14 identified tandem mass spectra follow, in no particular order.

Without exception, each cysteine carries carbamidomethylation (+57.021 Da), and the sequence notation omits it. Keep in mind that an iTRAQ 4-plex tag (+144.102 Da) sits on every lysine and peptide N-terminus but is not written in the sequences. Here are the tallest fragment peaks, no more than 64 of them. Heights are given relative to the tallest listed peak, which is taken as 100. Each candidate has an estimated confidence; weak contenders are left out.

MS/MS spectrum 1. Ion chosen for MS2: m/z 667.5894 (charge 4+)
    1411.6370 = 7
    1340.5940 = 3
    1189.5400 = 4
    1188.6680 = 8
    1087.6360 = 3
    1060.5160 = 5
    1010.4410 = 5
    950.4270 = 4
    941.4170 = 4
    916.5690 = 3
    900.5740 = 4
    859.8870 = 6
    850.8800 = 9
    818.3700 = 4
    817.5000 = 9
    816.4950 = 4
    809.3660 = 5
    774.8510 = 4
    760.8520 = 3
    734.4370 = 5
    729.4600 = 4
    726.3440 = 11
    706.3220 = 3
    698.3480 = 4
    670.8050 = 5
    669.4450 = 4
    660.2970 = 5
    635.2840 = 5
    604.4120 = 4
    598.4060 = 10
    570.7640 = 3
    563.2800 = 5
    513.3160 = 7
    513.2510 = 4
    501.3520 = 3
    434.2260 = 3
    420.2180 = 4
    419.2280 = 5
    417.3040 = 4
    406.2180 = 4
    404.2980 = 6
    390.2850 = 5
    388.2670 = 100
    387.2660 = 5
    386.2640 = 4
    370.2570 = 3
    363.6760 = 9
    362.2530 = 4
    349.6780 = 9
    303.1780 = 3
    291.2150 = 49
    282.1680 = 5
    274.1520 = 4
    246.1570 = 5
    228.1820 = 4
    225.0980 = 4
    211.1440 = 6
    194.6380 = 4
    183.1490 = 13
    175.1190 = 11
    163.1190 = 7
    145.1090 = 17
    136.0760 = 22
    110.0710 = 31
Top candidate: HHSGYLADDEAAHSTYVAPLPK (0.99)
Peak labels: 110.0710: imm. H | 136.0760: imm. Y | 145.1090: tag ion | 183.1490: PL-CO internal | 194.6380: y2(2+) | 211.1440: PL internal | 225.0980: HS internal | 282.1680: b1 | 291.2150: y1 | 363.6760: b5(2+) | 370.2570: y2-H2O | 388.2670: y2 | 419.2280: b2 | 420.2180: b6(2+) | 501.3520: y3 | 513.2510: b8(2+) | 563.2800: b4 | 570.7640: b9(2+) | 598.4060: y4 | 635.2840: b10(2+) | 669.4450: y5 | 670.8050: b11(2+) | 698.3480: a5 | 706.3220: b12(2+) | 726.3440: b5 | 774.8510: b13(2+) | 809.3660: b14-H2O(2+) | 818.3700: b14(2+) | 859.8870: b15-H2O(2+) | 941.4170: b16-H2O(2+) | 950.4270: b16(2+) | 1340.5940: b11 | 1411.6370: b12

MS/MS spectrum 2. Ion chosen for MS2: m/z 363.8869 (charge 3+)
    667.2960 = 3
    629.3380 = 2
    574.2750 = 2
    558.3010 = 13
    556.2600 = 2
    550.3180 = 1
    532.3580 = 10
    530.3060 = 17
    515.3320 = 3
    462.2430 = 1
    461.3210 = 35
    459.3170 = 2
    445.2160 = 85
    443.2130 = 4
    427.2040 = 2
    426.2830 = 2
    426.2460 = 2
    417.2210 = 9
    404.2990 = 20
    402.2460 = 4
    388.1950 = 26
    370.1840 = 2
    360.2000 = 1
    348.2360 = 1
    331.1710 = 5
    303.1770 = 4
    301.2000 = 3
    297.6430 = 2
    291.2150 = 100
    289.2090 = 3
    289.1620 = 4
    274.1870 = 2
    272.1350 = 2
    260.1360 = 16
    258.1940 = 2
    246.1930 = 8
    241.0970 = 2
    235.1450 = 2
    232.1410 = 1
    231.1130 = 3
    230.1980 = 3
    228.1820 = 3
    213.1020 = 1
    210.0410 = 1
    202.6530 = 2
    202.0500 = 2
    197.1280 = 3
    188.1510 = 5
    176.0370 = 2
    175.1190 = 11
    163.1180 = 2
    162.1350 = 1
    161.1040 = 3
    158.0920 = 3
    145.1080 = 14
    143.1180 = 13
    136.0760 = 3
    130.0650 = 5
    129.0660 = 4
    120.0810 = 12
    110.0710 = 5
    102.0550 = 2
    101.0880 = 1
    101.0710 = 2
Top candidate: DAGGIAGLK (0.99)
Peak labels: 101.0710: AG-CO internal | 129.0660: AG internal | 145.1080: tag ion | 202.6530: y2(2+) | 232.1410: a1 | 260.1360: b1 | 274.1870: y1-NH3 | 291.2150: y1 | 303.1770: a2 | 331.1710: b2 | 360.2000: a3 | 370.1840: b3-H2O | 388.1950: b3 | 404.2990: y2 | 417.2210: a4 | 427.2040: b4-H2O | 445.2160: b4 | 461.3210: y3 | 515.3320: y4-NH3 | 530.3060: a5 | 532.3580: y4 | 558.3010: b5 | 629.3380: b6

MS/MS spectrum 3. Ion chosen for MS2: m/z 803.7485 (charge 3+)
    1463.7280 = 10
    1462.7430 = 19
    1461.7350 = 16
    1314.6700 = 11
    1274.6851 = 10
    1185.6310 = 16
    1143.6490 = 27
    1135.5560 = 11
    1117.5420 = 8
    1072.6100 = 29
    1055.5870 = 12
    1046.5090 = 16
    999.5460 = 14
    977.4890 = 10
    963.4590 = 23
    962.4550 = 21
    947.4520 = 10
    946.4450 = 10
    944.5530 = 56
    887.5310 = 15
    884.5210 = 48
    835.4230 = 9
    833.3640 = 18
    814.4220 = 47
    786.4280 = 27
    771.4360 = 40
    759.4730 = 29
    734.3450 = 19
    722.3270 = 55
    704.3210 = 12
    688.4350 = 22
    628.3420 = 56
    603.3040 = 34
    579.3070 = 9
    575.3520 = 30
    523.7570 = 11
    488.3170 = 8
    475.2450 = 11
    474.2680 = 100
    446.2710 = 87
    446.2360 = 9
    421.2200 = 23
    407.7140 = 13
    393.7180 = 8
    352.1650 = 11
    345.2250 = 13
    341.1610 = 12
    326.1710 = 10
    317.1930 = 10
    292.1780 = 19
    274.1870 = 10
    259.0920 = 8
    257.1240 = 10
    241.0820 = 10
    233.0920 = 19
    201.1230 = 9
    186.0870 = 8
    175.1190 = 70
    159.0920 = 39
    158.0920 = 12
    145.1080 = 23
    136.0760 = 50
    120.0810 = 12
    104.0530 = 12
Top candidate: SLEPGWYSAMAQGQAISTLVR (0.99)
Peak labels: 104.0530: imm. M | 136.0760: imm. Y | 145.1080: tag ion | 158.0920: y1-NH3 | 159.0920: imm. W | 175.1190: y1 | 186.0870: QG internal | 201.1230: IS internal | 257.1240: AQG internal | 274.1870: y2 | 341.1610: PGW internal | 345.2250: b2 | 446.2710: a3 | 474.2680: b3 | 488.3170: y4 | 575.3520: y5 | 628.3420: b5 | 688.4350: y6 | 759.4730: y7 | 786.4280: a6 | 814.4220: b6 | 887.5310: y8 | 944.5530: y9 | 977.4890: b7 | 1046.5090: b8-H2O | 1055.5870: y10-NH3 | 1072.6100: y10 | 1117.5420: b9-H2O | 1135.5560: b9 | 1143.6490: y11 | 1274.6851: y12

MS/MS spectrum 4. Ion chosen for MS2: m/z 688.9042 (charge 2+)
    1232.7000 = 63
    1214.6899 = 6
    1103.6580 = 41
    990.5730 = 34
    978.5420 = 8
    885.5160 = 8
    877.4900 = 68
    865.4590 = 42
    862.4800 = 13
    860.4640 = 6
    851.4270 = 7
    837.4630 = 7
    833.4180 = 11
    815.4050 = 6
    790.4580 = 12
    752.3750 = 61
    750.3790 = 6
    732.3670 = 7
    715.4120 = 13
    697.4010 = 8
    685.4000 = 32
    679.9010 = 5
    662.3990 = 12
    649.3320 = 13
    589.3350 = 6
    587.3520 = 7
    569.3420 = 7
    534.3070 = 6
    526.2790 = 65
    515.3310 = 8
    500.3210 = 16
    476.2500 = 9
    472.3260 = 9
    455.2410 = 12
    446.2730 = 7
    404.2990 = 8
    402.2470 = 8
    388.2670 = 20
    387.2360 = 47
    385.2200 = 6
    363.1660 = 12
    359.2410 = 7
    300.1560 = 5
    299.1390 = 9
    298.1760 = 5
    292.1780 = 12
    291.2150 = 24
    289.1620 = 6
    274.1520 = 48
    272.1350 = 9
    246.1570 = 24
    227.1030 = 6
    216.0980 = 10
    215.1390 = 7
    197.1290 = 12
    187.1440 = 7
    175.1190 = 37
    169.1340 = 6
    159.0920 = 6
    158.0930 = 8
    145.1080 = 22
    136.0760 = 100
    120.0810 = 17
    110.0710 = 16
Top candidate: ELISQFLLNR (0.99)
Peak labels: 120.0810: imm. F | 145.1080: tag ion | 158.0930: y1-NH3 | 175.1190: y1 | 216.0980: SQ internal | 246.1570: a1 | 272.1350: y2-NH3 | 274.1520: b1 | 289.1620: y2 | 359.2410: a2 | 363.1660: SQF internal | 385.2200: y3-NH3 | 387.2360: b2 | 402.2470: y3 | 472.3260: a3 | 476.2500: ISQF internal | 500.3210: b3 | 515.3310: y4 | 569.3420: b4-H2O | 587.3520: b4 | 662.3990: y5 | 679.9010: parent-H2O(2+) | 697.4010: b5-H2O | 715.4120: b5 | 790.4580: y6 | 860.4640: y7-NH3 | 862.4800: b6 | 877.4900: y7 | 990.5730: y8 | 1103.6580: y9

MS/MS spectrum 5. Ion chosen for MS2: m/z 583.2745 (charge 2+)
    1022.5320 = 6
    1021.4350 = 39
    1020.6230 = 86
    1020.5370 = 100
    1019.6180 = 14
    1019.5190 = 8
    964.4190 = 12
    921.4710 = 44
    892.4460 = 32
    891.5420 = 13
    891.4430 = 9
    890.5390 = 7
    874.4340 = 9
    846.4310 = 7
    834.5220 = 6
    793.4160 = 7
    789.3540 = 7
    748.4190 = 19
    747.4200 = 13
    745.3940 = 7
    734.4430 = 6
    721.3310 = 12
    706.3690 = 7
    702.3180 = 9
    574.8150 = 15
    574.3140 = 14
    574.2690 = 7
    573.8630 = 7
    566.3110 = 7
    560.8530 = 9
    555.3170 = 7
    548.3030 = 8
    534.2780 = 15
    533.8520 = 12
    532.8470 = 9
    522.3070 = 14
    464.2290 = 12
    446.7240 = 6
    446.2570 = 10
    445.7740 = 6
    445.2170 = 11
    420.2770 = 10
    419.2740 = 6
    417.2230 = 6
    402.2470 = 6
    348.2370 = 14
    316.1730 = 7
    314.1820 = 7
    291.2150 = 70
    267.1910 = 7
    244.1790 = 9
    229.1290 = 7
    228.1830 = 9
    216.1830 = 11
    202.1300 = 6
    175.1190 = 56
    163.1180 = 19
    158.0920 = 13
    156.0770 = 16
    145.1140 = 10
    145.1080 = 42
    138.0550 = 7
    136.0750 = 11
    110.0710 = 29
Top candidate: GNEQESMAR (0.99)
Peak labels: 145.1080: tag ion | 158.0920: y1-NH3 | 175.1190: y1 | 202.1300: b1 | 229.1290: y2-NH3 | 316.1730: b2 | 417.2230: a3 | 445.2170: b3 | 464.2290: y4 | 574.2690: parent-H2O(2+) | 702.3180: b5 | 721.3310: y6 | 789.3540: b6 | 964.4190: y8

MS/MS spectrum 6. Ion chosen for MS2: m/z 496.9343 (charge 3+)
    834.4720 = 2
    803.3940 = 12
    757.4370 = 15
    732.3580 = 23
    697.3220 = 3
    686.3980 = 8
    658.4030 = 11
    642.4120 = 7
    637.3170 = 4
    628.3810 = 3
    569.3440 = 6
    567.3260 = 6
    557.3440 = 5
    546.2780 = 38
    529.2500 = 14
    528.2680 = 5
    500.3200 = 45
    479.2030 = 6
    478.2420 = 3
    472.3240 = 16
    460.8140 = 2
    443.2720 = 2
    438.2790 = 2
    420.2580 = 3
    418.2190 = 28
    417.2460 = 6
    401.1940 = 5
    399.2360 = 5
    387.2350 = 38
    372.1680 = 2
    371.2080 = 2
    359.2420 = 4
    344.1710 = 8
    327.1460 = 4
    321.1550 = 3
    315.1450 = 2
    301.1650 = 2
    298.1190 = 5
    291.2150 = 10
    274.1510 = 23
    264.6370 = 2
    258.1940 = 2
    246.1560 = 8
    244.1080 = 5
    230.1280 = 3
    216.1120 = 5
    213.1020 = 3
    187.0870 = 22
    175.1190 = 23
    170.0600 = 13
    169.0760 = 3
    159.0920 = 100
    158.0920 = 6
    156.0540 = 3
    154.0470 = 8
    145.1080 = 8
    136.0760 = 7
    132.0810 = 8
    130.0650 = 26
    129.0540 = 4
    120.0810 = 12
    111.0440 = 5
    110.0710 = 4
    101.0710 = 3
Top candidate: ELLWAWQGWR (0.99)
Peak labels: 101.0710: imm. Q | 145.1080: tag ion | 158.0920: y1-NH3 | 159.0920: imm. W | 175.1190: y1 | 216.1120: GW-CO internal | 244.1080: GW internal | 246.1560: a1 | 274.1510: b1 | 315.1450: WQ internal | 344.1710: y2-NH3 | 359.2420: a2 | 371.2080: LWA internal | 372.1680: WQG internal | 387.2350: b2 | 401.1940: y3-NH3 | 418.2190: y3 | 472.3240: a3 | 500.3200: b3 | 528.2680: y4-H2O | 529.2500: y4-NH3 | 546.2780: y4 | 658.4030: a4 | 686.3980: b4 | 732.3580: y5 | 757.4370: b5 | 803.3940: y6

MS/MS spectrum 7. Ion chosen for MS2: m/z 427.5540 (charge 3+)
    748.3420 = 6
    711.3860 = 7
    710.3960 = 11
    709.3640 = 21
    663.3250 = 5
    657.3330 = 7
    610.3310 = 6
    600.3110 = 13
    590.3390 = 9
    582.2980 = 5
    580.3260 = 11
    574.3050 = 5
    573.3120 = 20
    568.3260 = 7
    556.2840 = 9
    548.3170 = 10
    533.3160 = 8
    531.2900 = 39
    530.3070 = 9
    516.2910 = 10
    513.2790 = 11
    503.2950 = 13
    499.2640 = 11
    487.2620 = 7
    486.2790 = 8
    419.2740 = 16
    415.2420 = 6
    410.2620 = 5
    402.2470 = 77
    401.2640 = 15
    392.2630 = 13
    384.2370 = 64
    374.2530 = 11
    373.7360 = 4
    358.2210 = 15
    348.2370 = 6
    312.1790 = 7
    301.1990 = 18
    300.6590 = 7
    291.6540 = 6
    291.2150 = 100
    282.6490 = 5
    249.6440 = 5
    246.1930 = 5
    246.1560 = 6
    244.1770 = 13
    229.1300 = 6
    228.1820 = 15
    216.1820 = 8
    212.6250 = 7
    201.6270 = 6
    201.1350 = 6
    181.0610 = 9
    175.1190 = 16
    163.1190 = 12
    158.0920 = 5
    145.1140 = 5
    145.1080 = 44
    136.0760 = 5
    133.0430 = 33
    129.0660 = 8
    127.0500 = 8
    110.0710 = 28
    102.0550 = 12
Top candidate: VGTECGNQK (0.99)
Peak labels: 102.0550: imm. E | 133.0430: imm. C(cam) | 145.1080: tag ion | 201.6270: y2-NH3(2+) | 216.1820: a1 | 244.1770: b1 | 291.2150: y1 | 301.1990: b2 | 374.2530: a3 | 384.2370: b3-H2O | 401.2640: y2-H2O | 402.2470: b3 | 419.2740: y2 | 503.2950: a4 | 513.2790: b4-H2O | 516.2910: y3-NH3 | 531.2900: b4 | 533.3160: y3 | 573.3120: y4-NH3 | 590.3390: y4 | 748.3420: b6

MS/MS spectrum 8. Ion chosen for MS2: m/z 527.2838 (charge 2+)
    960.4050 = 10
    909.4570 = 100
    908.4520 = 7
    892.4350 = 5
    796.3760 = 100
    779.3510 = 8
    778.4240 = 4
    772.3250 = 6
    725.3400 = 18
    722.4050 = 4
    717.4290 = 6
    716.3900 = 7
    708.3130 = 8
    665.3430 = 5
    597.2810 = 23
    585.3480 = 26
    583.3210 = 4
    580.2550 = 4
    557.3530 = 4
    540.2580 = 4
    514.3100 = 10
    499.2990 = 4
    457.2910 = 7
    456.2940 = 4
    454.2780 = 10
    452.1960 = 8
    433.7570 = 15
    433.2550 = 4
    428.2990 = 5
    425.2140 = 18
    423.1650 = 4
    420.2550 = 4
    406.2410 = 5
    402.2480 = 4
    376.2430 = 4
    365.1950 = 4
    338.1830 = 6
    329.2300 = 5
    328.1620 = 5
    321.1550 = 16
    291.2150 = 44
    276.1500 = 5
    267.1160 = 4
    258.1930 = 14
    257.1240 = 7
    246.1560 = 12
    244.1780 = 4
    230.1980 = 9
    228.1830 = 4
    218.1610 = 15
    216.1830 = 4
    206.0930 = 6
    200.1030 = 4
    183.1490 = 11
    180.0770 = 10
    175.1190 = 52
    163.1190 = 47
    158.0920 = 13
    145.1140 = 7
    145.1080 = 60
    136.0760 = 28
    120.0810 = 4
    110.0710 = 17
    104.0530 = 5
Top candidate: IAQGAMYR (0.99)
Peak labels: 104.0530: imm. M | 136.0760: imm. Y | 145.1080: tag ion | 158.0920: y1-NH3 | 175.1190: y1 | 200.1030: AQ internal | 230.1980: a1 | 257.1240: AQG internal | 258.1930: b1 | 321.1550: y2-NH3 | 328.1620: AQGA internal | 329.2300: b2 | 338.1830: y2 | 452.1960: y3-NH3 | 457.2910: b3 | 514.3100: b4 | 540.2580: y4 | 557.3530: a5 | 580.2550: y5-NH3 | 585.3480: b5 | 597.2810: y5 | 708.3130: y6-NH3 | 716.3900: b6 | 725.3400: y6 | 779.3510: y7-NH3 | 796.3760: y7

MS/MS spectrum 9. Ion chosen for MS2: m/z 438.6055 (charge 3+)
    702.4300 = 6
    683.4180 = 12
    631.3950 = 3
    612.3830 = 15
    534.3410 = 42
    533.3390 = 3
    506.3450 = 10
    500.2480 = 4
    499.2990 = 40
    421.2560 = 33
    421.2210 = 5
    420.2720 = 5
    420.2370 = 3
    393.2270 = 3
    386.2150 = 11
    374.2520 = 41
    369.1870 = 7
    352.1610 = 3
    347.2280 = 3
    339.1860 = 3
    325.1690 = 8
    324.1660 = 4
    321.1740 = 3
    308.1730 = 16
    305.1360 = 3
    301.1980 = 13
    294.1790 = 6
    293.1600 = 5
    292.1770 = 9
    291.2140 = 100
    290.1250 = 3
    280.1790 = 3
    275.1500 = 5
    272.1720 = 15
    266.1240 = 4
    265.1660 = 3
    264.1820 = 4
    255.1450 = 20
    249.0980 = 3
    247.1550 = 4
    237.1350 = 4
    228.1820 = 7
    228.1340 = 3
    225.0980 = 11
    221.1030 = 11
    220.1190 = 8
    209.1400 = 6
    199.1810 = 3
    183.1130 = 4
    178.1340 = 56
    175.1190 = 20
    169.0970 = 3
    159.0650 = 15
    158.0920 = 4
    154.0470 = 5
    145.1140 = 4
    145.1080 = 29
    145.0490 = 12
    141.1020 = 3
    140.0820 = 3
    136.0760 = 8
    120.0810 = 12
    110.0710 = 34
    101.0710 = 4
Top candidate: YLLPAILNPR (0.99)
Peak labels: 136.0760: imm. Y | 145.1080: tag ion | 158.0920: y1-NH3 | 175.1190: y1 | 255.1450: y2-NH3 | 272.1720: y2 | 280.1790: a1 | 308.1730: b1 | 369.1870: y3-NH3 | 386.2150: y3 | 421.2560: b2 | 499.2990: y4 | 506.3450: a3 | 534.3410: b3 | 612.3830: y5 | 631.3950: b4 | 683.4180: y6 | 702.4300: b5

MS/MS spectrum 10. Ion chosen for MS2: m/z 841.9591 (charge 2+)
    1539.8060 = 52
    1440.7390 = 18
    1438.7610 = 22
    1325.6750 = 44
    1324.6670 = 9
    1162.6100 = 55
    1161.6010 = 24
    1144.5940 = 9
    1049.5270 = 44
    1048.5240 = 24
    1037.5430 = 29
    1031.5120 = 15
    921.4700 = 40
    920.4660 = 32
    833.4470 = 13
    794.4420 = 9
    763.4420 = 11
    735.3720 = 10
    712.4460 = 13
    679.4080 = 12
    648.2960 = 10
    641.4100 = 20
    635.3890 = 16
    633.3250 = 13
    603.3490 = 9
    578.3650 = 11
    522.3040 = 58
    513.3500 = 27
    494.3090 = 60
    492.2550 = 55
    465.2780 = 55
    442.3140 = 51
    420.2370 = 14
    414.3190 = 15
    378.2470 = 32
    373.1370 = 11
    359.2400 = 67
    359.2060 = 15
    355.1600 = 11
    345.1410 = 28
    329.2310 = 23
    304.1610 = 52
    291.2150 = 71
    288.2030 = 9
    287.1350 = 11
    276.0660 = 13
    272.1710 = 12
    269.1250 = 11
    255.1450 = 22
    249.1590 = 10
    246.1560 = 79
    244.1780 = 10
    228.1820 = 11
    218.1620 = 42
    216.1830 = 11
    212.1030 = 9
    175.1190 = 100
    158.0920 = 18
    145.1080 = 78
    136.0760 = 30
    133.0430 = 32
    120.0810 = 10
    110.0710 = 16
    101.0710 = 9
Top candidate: TLYLQSVTSIEER (0.99)
Peak labels: 101.0710: imm. Q | 136.0760: imm. Y | 145.1080: tag ion | 158.0920: y1-NH3 | 175.1190: y1 | 218.1620: a1 | 246.1560: b1 | 287.1350: y2-NH3 | 304.1610: y2 | 359.2400: b2 | 494.3090: a3 | 522.3040: b3 | 633.3250: y5 | 635.3890: b4 | 763.4420: b5 | 833.4470: y7 | 920.4660: y8 | 1031.5120: y9-NH3 | 1048.5240: y9 | 1144.5940: y10-NH3 | 1161.6010: y10 | 1324.6670: y11

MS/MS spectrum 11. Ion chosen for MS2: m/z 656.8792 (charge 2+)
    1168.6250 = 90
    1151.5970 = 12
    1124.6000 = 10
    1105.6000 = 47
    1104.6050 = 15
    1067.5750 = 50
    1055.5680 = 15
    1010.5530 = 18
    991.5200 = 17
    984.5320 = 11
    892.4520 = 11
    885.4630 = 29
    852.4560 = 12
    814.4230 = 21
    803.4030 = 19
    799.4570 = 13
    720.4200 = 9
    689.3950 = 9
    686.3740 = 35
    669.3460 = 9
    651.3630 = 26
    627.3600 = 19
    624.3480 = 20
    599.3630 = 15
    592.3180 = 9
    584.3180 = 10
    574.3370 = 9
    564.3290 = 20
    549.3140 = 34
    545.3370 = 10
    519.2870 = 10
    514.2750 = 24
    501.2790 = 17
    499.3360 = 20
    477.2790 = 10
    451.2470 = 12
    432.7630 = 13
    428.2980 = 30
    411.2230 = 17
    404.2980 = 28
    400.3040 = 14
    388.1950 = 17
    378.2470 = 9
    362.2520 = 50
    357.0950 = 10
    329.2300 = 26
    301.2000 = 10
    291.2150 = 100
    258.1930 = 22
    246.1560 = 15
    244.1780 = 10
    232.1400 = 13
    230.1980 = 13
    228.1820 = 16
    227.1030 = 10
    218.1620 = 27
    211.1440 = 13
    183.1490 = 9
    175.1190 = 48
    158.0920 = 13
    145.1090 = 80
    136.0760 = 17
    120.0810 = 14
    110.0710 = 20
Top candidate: LAVAYSCLK (0.99)
Peak labels: 136.0760: imm. Y | 145.1090: tag ion | 230.1980: a1 | 258.1930: b1 | 291.2150: y1 | 329.2300: b2 | 400.3040: a3 | 404.2980: y2 | 428.2980: b3 | 499.3360: b4 | 519.2870: y8-H2O(2+) | 564.3290: y3 | 651.3630: y4 | 814.4230: y5 | 885.4630: y6 | 984.5320: y7 | 1055.5680: y8

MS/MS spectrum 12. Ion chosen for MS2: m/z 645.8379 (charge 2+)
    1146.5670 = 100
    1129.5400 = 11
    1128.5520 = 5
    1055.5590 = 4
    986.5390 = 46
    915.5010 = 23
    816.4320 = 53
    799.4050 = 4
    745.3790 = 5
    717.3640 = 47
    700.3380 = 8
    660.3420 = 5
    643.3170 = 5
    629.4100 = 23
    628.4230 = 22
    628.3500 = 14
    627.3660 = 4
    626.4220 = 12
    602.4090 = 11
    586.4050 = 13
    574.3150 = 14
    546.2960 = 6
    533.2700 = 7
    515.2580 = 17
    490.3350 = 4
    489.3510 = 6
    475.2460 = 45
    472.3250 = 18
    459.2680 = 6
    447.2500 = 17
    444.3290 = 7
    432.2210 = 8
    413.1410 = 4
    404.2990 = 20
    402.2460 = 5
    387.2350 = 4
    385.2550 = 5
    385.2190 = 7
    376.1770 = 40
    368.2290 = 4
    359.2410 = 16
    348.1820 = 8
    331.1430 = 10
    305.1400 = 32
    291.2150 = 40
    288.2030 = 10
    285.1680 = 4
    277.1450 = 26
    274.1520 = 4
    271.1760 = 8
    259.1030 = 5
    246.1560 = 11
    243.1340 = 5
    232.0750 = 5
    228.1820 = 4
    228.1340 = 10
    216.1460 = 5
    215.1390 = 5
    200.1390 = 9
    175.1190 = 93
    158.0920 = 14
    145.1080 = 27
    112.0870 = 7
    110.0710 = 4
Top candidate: CAVVGNSGNLR (0.99)
Peak labels: 112.0870: imm. R-NH3 | 145.1080: tag ion | 158.0920: y1-NH3 | 175.1190: y1 | 200.1390: NL-CO internal | 228.1340: NL internal | 259.1030: GNS internal | 271.1760: y2-NH3 | 277.1450: a1 | 288.2030: y2 | 305.1400: b1 | 348.1820: a2 | 376.1770: b2 | 385.2190: y3-NH3 | 402.2460: y3 | 447.2500: a3 | 459.2680: y4 | 475.2460: b3 | 546.2960: y5 | 574.3150: b4 | 643.3170: y6-NH3 | 660.3420: y6 | 700.3380: y7-NH3 | 717.3640: y7 | 745.3790: b6 | 799.4050: y8-NH3 | 816.4320: y8 | 915.5010: y9 | 986.5390: y10

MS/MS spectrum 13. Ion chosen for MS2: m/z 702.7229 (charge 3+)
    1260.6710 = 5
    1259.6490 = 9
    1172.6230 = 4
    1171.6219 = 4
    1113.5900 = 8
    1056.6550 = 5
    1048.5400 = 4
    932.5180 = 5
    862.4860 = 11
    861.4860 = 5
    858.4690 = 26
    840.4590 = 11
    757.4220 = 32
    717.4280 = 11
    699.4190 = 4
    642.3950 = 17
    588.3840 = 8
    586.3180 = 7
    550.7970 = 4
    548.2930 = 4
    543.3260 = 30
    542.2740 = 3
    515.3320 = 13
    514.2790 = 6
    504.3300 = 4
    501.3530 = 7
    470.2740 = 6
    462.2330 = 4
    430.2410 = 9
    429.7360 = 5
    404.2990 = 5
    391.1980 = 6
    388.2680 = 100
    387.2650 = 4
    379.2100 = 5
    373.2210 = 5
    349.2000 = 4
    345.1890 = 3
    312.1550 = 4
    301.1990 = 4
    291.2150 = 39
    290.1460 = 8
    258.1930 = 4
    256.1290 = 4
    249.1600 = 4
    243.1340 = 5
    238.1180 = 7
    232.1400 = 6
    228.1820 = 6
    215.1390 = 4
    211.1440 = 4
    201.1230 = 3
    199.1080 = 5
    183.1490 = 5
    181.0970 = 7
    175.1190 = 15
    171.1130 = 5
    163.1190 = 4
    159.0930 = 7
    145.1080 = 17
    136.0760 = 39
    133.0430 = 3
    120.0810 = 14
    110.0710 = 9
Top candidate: LDGLVDTPTGYIESLPK (0.99)
Peak labels: 136.0760: imm. Y | 145.1080: tag ion | 171.1130: GL internal | 181.0970: TP-H2O internal | 183.1490: LP-CO internal | 199.1080: TP internal | 201.1230: SL internal | 211.1440: LP internal | 215.1390: IE-CO internal | 238.1180: PTG-H2O internal | 243.1340: IE internal | 256.1290: PTG internal | 258.1930: b1 | 291.2150: y1 | 373.2210: b2 | 388.2680: y2 | 430.2410: b3 | 501.3530: y3 | 515.3320: a4 | 543.3260: b4 | 588.3840: y4 | 642.3950: b5 | 699.4190: y5-H2O | 717.4280: y5 | 757.4220: b6 | 840.4590: b7-H2O | 858.4690: b7 | 1113.5900: b10

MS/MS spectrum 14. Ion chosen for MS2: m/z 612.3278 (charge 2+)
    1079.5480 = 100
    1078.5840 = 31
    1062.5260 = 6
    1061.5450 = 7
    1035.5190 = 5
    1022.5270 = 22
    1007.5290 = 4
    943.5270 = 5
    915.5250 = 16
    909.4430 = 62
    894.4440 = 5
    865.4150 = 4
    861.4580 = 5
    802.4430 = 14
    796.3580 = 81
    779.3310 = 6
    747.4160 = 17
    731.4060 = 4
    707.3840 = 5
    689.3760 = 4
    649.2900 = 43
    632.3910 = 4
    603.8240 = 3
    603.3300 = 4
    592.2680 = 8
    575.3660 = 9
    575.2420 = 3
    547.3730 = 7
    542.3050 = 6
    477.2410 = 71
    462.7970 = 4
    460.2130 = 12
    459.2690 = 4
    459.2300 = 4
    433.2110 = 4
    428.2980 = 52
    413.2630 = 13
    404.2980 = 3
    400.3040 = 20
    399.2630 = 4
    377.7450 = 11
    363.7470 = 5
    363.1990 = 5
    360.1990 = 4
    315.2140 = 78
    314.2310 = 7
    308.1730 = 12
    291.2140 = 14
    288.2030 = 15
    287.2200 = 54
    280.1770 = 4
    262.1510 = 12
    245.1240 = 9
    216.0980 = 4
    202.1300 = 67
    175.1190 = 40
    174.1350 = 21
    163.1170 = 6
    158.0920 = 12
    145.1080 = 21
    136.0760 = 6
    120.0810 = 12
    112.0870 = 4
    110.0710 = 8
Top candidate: GILFGDNTSR (0.99)
Peak labels: 112.0870: imm. R-NH3 | 120.0810: imm. F | 145.1080: tag ion | 158.0920: y1-NH3 | 174.1350: a1 | 175.1190: y1 | 202.1300: b1 | 216.0980: NT internal | 245.1240: y2-NH3 | 262.1510: y2 | 287.2200: a2 | 315.2140: b2 | 363.1990: y3 | 400.3040: a3 | 428.2980: b3 | 433.2110: LFGD internal | 459.2300: y4-H2O | 460.2130: y4-NH3 | 477.2410: y4 | 547.3730: a4 | 575.2420: y5-NH3 | 575.3660: b4 | 592.2680: y5 | 632.3910: b5 | 649.2900: y6 | 747.4160: b6 | 779.3310: y7-NH3 | 796.3580: y7 | 861.4580: b7 | 909.4430: y8 | 1022.5270: y9

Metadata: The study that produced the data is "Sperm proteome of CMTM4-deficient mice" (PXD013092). Species sampled: Mus musculus. Recorded for this sample: material: sperm; itraq mix: Cmtm4 knockout and wild type. Proteins were digested with trypsin. Instrument = Q Exactive.